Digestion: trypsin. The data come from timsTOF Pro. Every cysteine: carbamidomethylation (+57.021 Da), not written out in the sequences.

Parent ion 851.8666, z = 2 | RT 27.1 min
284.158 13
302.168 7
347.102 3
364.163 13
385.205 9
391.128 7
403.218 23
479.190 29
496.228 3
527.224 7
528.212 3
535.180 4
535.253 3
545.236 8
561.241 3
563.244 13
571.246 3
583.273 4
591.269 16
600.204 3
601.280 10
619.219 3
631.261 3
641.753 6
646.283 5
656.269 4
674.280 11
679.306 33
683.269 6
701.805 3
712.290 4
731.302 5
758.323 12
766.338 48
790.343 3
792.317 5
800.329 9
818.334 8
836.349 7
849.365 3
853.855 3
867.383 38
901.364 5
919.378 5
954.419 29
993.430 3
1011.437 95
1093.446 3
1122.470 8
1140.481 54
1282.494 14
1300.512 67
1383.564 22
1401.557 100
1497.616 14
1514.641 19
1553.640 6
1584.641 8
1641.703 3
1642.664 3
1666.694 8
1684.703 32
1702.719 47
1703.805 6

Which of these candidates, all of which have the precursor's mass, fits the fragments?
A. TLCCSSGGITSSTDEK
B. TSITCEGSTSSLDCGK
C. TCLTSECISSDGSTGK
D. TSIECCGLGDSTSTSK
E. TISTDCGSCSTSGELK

B: TSITCEGSTSSLDCGK. b and y ions matched to peaks: 0 for A, 15 for B, 3 for C, 4 for D and 4 for E.

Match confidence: very strong
Labelled peaks: 364.163 y3, 479.190 y4, 679.306 y6, 766.338 y7, 867.383 y8, 954.419 y9, 1011.437 y10, 1140.481 y11, 1300.512 y12, 1401.557 y13, 1514.641 y14, 302.168 b3, 403.218 b4, 563.244 b5, 836.349 b8, 849.365 y8-H2O, 993.430 y10-H2O, 1122.470 y11-H2O, 1282.494 y12-H2O, 641.753 y12-H2O++, 1497.616 y14-NH3, 1584.641 y15-NH3, 284.158 b3-H2O, 385.205 b4-H2O, 545.236 b5-H2O, 674.280 b6-H2O, 731.302 b7-H2O, 818.334 b8-H2O, 919.378 b9-H2O, 1093.446 b11-H2O, 535.253 a5, 1702.719 prec, 347.102 internal CEG, 391.128 internal TCE